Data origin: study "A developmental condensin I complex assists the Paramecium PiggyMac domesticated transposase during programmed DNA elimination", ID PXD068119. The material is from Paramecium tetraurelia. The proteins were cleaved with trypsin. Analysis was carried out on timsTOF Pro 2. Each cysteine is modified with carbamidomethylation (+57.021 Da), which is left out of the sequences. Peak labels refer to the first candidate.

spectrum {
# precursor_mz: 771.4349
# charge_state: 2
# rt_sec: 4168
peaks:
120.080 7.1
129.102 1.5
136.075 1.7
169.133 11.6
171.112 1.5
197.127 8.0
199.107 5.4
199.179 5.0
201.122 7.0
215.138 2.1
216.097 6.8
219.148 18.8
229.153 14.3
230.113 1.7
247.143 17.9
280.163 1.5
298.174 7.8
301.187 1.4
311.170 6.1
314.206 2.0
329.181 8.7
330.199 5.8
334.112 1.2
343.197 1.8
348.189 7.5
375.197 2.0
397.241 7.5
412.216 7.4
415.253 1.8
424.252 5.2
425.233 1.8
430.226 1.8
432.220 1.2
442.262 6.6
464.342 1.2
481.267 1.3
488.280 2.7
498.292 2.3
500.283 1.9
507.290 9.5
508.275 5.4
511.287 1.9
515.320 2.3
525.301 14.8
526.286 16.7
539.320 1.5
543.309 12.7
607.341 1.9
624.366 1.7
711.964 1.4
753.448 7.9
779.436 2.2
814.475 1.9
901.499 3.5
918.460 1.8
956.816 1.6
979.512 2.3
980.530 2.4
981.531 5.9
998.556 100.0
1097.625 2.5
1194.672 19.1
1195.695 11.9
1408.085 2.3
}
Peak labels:
mz,ion
120.08,imm. F
129.10,y1-H2O
169.13,PV-CO internal
171.11,TP-CO internal
197.13,PV internal
199.11,TP internal
201.12,VT internal
219.15,a2
247.14,b2
280.16,VTP-H2O internal
298.17,VTP internal
348.19,b3
375.20,y4
397.24,VTPV internal
412.22,PSLN internal
488.28,y5
511.29,PSLNV internal
624.37,PSLNVI internal
814.48,y8
901.50,y9
981.53,y10-NH3
998.56,y10
1097.63,y11
1194.67,y12
First choice: FVTPVPSLNVINGGK, firm
PTMs: none; Monoisotopic mass: 1540.8613 Da; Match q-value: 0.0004